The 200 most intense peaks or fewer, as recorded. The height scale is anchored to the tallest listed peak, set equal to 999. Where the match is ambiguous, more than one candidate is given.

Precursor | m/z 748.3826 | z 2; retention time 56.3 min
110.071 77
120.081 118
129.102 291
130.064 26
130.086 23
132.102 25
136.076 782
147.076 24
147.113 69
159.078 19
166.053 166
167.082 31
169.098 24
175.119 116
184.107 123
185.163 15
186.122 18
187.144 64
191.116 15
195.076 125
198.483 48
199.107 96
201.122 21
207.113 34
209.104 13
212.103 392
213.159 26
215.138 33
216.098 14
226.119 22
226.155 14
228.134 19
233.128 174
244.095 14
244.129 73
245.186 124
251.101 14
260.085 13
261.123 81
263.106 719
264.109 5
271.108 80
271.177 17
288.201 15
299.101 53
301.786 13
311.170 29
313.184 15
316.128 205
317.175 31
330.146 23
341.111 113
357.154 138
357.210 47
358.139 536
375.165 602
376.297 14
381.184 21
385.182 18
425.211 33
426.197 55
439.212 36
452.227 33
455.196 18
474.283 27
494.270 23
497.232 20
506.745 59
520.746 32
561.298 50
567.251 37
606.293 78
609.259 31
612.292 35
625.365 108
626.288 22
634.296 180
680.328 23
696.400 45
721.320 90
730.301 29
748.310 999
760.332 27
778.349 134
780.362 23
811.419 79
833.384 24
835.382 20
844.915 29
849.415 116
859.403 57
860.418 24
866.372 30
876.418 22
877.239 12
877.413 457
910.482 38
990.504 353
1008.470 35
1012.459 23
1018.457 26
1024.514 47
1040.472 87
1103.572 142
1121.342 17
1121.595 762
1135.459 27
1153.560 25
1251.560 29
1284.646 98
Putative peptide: NPYPNVDAHSGVLL
Est. probability: 99%
Modifications: none
Molecular formula: C67H102N18O21
Theoretical neutral mass: 1494.7467 Da
Explained intensity: 47%
Backbone bonds with an ion: 9 of 13
Protein: Citrate synthase (SMACR_02401, A0A8S8ZFM5)
Residues: 401-414
Organism: Sordaria macrospora
Neutral mass: 1494.751 Da
Termini: one end was not made by the enzyme
Annotation: 136.076 -> imm(Y); 1121.595 -> y11; 375.165 -> b3; 358.139 -> b3-NH3; 212.103 -> b2; 634.296 -> int PNVDAH; 233.128 -> int PY-CO; 1103.572 -> y11-H2O; 357.154 -> b3-H2O; 195.076 -> b2-NH3; 245.186 -> y2; 184.107 -> a2; 625.365 -> y6; 1284.646 -> y12; 261.123 -> int PY; 811.419 -> y8; 110.071 -> imm(H); 244.129 -> int SGV; 426.197 -> int PNVD; 561.298 -> y11++; 357.210 -> int SGVL; 696.400 -> y7; 910.482 -> y9; 1008.470 -> b9; 1251.560 -> b12; 311.170 -> int PNV; 1135.459 -> b11-NH3; 213.159 -> int VL; 132.102 -> y1; 226.119 -> int SGV-H2O; 626.288 -> b12++; 381.184 -> int HSGV; 497.232 -> int PNVDA; 455.196 -> b4-NH3; 185.163 -> int VL-CO; 209.104 -> int AH

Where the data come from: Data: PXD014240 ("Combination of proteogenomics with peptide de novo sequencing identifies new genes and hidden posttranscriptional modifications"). The sample is from Sordaria macrospora. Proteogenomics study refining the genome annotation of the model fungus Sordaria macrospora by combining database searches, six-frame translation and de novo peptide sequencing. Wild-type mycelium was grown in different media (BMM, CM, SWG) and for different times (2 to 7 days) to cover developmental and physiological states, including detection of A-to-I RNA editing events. Conditions of this sample: strain: R19027 (wild type); genotype: wild type; genome: PRJNA391581; material: mycelium; time: 7 days; medium: BMM liquid medium; method: trypsin digestion, pH 8. Proteolytic enzyme: trypsin.